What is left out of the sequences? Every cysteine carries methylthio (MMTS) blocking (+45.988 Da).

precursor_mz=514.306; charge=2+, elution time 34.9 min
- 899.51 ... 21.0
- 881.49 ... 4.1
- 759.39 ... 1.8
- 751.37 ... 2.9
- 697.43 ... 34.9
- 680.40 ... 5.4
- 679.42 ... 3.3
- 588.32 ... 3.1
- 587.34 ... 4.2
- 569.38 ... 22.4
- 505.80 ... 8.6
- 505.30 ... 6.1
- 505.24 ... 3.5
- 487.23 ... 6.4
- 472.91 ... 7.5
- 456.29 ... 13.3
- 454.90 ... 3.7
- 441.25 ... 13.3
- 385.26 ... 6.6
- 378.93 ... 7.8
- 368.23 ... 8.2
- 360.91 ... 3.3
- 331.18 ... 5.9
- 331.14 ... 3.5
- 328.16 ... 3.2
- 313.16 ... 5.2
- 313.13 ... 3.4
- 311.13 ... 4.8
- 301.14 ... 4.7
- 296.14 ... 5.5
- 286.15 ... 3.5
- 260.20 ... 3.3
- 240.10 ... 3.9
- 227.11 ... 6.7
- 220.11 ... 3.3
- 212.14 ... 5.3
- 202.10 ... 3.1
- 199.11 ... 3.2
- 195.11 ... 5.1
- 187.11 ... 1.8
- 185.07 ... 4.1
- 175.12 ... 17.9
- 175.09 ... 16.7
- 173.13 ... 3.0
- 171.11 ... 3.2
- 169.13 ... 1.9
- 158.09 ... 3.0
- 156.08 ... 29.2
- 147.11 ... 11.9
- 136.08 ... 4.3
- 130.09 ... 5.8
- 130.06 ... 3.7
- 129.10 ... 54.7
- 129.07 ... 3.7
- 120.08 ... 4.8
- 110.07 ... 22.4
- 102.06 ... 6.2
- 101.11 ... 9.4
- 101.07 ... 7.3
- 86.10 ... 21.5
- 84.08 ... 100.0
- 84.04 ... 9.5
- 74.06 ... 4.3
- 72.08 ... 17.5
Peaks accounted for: 175.12: y1 +R | 385.26: y3 +PL | 456.29: y4 +A | 569.38: y5 +L | 697.43: y6 +Q | 899.51: y7 +W(ox) | 331.18: b2 +KW(ox) | 158.09: y1-NH3 | 368.23: y3-NH3 | 680.40: y6-NH3 | 313.16: b2-H2O | 101.11: a1 | 505.30: precursor-H2O 2+ | 505.80: precursor-NH3 2+ | 84.04: imm Q-NH3 | 84.08: imm K-NH3 | 86.10: imm L/I | 101.07: imm Q
Peptide: KW(ox)QLAPLR (confidence 90%)
PTMs: oxidation on W2
Calculated mass: 1026.5974 Da
Backbone bonds with an ion: 6 of 7
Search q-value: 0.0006

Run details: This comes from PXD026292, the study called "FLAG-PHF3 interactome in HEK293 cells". Taxonomy: Homo sapiens. The protease here was trypsin. These are HCD spectra acquired on Q Exactive.